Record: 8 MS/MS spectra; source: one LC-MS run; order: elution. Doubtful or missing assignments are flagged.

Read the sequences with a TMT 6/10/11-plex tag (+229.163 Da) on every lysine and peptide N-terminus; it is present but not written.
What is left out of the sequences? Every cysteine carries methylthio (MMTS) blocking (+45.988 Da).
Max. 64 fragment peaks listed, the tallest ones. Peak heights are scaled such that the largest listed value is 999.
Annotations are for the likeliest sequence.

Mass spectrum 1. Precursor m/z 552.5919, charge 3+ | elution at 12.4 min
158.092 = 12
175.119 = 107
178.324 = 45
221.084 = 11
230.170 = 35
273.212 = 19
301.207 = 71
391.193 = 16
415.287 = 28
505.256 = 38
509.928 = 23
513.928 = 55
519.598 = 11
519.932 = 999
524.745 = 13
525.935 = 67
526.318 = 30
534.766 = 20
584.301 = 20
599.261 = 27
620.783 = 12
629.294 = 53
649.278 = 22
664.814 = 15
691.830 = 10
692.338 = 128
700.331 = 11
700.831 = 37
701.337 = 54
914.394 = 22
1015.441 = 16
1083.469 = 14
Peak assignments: y1+ 175.119; y3+ 391.193; y5+ 649.278; b1+ 301.207; b3+ 526.318; y1-NH3+ 158.092; y11-H3PO4++ 629.294; b9-H3PO4++ 584.301; b11-H3PO4++ 692.338; a1+ 273.212; p-H3PO4+++ 519.932; cleaved tag 230.170
Assignment: APQTGS[+79.9663]REETDR (low); or APQT[+79.9663]GSREETDR (very low)
These differ only in where the modification sits.

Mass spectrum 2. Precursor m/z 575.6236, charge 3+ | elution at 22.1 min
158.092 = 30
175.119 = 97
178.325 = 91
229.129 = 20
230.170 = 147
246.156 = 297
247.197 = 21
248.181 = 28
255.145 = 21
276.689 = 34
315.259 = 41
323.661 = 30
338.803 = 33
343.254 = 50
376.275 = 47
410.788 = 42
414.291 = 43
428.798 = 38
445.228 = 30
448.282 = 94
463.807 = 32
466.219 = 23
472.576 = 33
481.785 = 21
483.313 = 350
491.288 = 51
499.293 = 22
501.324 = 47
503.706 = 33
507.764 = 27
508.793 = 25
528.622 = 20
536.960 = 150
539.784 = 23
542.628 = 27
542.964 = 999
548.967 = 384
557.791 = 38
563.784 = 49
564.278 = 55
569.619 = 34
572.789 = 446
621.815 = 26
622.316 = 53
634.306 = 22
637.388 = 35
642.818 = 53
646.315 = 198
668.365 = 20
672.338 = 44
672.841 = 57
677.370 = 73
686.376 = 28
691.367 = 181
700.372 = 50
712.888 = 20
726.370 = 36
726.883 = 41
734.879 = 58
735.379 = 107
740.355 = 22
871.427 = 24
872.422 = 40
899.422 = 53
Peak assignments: y1+ 175.119; y2+ 246.156; y6+ 646.315; y6++ 323.661; y8++ 445.228; y11++ 572.789; b1+ 343.254; b2+ 414.291; b12++ 740.355; y1-NH3+ 158.092; y2-NH3+ 229.129; y8-NH3+ 872.422; y11-H2O++ 563.784; y11-NH3++ 564.278; y13-H3PO4++ 642.818; b3-H3PO4+ 483.313; b5-H3PO4+ 637.388; b8-H3PO4++ 491.288; b12-H3PO4++ 691.367; b13-H3PO4++ 726.883; a1+ 315.259; p-H3PO4+++ 542.964; p-H2O+++ 569.619; cleaved tag 230.170
Assignment: LAS[+79.9663]PGTSRPSSEAR (high); or LASPGT[+79.9663]SRPSSEAR (very low)
These differ only in where the modification sits.
Chemical formula: C65[13C]4H119N21[15N]O27P
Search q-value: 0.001

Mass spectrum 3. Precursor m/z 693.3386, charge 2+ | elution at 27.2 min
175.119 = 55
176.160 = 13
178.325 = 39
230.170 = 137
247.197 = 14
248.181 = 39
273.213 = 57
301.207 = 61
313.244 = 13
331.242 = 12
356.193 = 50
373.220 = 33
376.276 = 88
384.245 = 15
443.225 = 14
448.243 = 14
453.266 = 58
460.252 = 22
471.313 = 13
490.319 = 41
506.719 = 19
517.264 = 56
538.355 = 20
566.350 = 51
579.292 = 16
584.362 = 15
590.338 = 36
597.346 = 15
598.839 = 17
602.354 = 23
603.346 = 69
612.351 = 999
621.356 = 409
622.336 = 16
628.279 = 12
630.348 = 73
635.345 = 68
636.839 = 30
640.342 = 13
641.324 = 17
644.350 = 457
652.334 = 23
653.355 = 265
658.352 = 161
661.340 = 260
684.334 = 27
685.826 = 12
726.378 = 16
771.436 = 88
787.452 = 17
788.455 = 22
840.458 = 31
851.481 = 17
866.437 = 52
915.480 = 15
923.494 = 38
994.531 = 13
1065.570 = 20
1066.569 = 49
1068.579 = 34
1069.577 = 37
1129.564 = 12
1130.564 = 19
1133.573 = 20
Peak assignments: y1+ 175.119; y3+ 373.220; y4+ 460.252; y6+ 658.352; y7+ 771.436; b1+ 301.207; b2+ 448.243; y3-NH3+ 356.193; y4-NH3+ 443.225; y6-H2O+ 640.342; y6-NH3+ 641.324; y8-H3PO4+ 840.458; b2-CH4SO+ 384.245; b3-H3PO4+ 517.264; b4-H3PO4+ 630.348; b7-H3PO4+ 915.480; a1+ 273.213; p-H3PO4++ 644.350; p-CH4SO++ 661.340; p-H2O++ 684.334; cleaved tag 230.170
Assignment: AM[+15.9949]S[+79.9663]IPTSPTR (very high)
Chemical formula: C52[13C]4H98N14[15N]O21PS
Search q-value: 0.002

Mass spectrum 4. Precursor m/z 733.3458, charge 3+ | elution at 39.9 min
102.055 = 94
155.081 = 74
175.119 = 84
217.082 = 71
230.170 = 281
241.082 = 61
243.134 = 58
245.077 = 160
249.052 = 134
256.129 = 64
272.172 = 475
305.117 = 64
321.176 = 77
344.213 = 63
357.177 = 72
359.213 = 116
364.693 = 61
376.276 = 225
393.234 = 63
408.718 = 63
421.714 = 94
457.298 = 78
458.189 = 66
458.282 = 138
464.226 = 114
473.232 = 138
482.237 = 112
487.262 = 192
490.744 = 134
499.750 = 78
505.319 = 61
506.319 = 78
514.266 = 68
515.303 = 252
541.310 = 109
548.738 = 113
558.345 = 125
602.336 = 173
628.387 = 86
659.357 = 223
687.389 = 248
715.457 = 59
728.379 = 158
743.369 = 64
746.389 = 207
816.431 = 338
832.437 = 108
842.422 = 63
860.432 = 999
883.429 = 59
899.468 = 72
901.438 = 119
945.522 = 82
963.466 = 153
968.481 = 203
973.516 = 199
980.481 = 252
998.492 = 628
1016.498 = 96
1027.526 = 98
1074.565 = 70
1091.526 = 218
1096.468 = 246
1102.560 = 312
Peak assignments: y1+ 175.119; y2+ 272.172; y10+ 1096.468; y10++ 548.738; b1+ 359.213; b2+ 458.282; b3+ 515.303; b4+ 602.336; b5+ 659.357; b6+ 746.389; b7+ 860.432; b8+ 973.516; b9+ 1102.560; y5-H3PO4+ 541.310; y7-H3PO4+ 743.369; y9-H3PO4+ 901.438; y10-H3PO4+ 998.492; y10-H3PO4++ 499.750; b6-H2O+ 728.379; b7-H2O+ 842.422; a7+ 832.437; a8+ 945.522; a9+ 1074.565; int PG 155.081; int LE 243.134; int PGT 256.129; int NLE 357.177; int PGTSD 458.189; E immonium 102.055; cleaved tag 230.170
Assignment: EVGSGSNLEPGTSDLSS[+79.9663]PR (high); or EVGSGSNLEPGTSDLS[+79.9663]SPR (very low)
These differ only in where the modification sits.
Chemical formula: C84[13C]4H146N24[15N]O38P

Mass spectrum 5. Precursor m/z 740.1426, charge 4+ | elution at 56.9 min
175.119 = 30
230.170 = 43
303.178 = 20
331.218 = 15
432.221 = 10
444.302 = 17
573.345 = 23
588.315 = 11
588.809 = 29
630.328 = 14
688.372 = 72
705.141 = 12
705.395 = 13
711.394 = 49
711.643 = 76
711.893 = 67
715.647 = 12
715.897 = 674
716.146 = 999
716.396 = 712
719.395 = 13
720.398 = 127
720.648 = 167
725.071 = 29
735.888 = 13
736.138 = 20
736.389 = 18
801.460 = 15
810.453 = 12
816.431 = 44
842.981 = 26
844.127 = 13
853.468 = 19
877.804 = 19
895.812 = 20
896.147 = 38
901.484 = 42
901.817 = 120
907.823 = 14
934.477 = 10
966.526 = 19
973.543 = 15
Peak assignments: y1+ 175.119; y2+ 303.178; y7++ 588.315; b1+ 331.218; b2+ 444.302; b3+ 573.345; b4+ 688.372; b5+ 816.431; b10++ 801.460; b11-H3PO4++ 842.981; p-H3PO4++++ 715.647; p-NH3++++ 735.888; cleaved tag 230.170; p-NH3++++ iso1 736.138; p-NH3++++ iso2 736.389
Assignment: TLEDQLSEVKT[+79.9663]KEEEQQR (low); or TLEDQLS[+79.9663]EVKTKEEEQQR (very low); or TLEDQVS[+79.9663]ELKTKEEEQQR (very low)

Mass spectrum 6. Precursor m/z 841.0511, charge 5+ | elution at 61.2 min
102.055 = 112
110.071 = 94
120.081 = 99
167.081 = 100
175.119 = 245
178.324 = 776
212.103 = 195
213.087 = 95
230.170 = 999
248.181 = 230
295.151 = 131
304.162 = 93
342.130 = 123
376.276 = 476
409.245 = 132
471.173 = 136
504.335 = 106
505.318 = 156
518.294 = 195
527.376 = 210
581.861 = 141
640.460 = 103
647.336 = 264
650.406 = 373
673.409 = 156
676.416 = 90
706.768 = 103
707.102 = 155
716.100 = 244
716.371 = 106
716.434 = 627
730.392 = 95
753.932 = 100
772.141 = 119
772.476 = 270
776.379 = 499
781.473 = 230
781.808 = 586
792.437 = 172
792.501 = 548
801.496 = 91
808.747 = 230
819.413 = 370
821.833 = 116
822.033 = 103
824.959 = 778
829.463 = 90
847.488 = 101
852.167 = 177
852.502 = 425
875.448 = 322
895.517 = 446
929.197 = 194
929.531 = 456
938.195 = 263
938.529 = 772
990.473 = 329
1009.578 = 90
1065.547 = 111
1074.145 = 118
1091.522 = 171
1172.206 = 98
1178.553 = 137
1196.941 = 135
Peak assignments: y1+ 175.119; y2+ 304.162; y4+ 518.294; y5+ 647.336; y6+ 776.379; y7+ 875.448; y8+ 990.473; y9+ 1091.522; y10+ 1178.553; b5+ 730.392; b6+ 829.463; b8++ 650.406; b13+++ 716.100; b15+++ 781.473; b17+++ 852.167; b19+++ 938.195; int PDE 342.130; int PDEE 471.173; int PTQYK 847.488; E immonium 102.055; cleaved tag 230.170; b15+++ iso1 781.808; b17+++ iso1 852.502; b19+++ iso1 938.529
Assignment: EGLNSVIKPTQYKPVPDEEPNSTDVEETLER (very high)
Chemical formula: C175[13C]12H301N42[15N]3O63
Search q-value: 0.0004

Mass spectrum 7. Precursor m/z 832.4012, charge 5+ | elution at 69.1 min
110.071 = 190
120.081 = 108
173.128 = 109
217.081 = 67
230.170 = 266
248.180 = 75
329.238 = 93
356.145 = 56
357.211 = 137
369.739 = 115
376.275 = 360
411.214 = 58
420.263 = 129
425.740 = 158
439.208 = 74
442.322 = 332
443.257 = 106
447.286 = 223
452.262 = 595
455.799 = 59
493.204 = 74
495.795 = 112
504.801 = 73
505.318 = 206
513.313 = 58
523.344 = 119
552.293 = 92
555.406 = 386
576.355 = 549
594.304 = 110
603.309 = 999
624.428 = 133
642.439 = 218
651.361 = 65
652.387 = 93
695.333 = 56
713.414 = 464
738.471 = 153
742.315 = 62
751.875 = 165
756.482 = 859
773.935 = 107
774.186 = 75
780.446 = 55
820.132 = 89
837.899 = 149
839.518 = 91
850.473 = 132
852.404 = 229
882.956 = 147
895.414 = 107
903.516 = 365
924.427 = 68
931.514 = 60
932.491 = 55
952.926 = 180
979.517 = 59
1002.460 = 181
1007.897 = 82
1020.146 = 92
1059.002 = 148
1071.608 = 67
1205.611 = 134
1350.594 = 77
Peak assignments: y1+ 376.275; y2+ 505.318; y3+ 576.355; y4+ 713.414; y4++ 357.211; y5+ 850.473; y5++ 425.740; y6+ 979.517; y8+ 1205.611; y8++ 603.309; b1+ 329.238; b2+ 442.322; b3+ 555.406; b4+ 642.439; b5+ 756.482; b6+ 903.516; y8-H2O++ 594.304; y10-H3PO4++ 695.333; y11-H3PO4++ 751.875; y13-H3PO4++ 837.899; y14-H3PO4++ 895.414; y15-H3PO4++ 952.926; y16-H3PO4++ 1002.460; y17-H3PO4++ 1059.002; b4-H2O+ 624.428; b5-H2O+ 738.471; b6-CH4SO+ 839.518; b8-H2O+ 1071.608; int SE 217.081; int PEE 356.145; int PFGH 439.208; int PEEH 493.204; int PFGHL 552.293; int PFGHLV 651.361; H immonium 110.071; F immonium 120.081; cleaved tag 230.170
Assignment: VILSNM[+15.9949]VSISSEPFGHLVDDGDIS[+79.9663]DPEEHHAEK (very high)
Chemical formula: C171[13C]8H280N43[15N]2O64PS
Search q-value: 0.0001

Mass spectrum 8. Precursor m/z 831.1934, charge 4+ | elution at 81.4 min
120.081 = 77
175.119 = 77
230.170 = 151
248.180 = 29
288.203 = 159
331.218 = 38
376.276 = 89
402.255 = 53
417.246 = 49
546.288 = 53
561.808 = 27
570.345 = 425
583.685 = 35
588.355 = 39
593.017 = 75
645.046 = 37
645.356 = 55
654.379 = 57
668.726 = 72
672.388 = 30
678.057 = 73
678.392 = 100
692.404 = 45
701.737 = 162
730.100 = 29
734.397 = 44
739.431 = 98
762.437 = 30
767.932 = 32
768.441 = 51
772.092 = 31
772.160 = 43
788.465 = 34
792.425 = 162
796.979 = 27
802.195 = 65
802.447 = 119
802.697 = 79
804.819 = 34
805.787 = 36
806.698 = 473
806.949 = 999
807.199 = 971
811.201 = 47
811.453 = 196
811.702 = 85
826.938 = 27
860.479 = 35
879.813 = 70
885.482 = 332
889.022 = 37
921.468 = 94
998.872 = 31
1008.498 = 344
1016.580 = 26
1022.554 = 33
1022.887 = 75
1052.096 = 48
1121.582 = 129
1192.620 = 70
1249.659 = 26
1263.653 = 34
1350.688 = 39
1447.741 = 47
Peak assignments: y1+ 175.119; y2+ 288.203; y3+ 417.246; y4+ 546.288; y5+ 645.356; y6+ 792.425; y7+ 921.468; y8+ 1008.498; y9+ 1121.582; y10+ 1192.620; y11+ 1263.653; y12+ 1350.688; y13+ 1447.741; y22+++ 885.482; b1+ 331.218; b2+ 402.255; b17+++ 734.397; b18+++ 772.092; b4-H3PO4+ 570.345; b9-H3PO4++ 561.808; b11-H3PO4++ 796.979; b13-H3PO4++ 889.022; b16-H3PO4++ 1016.580; b17-H3PO4++ 1052.096; p-H3PO4++++ 806.698; p-NH3++++ 826.938; F immonium 120.081; cleaved tag 230.170; p-H3PO4++++ iso1 806.949; p-H3PO4++++ iso2 807.199
Assignment: TAVS[+79.9663]PPSRDKLPSPSAALSEFVEELR (low); or TAVSPPS[+79.9663]RDKLPSPSAALSEFVEELR (low)
These differ only in where the modification sits.

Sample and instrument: Sample: Mus musculus. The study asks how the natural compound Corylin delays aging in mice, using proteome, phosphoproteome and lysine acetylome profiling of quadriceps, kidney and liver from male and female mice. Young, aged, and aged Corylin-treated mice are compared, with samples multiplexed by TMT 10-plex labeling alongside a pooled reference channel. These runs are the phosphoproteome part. Recorded for this sample: strain: C57BL/6J; material: quadriceps muscle; extract: TiO2 phosphopeptide enrichment (acetyl-lysine flow-through); sex: male; mixed groups: young, aged, aged + Corylin, pooled reference. Enzyme used for proteolysis: trypsin. Note that the instrument was Orbitrap Fusion Lumos.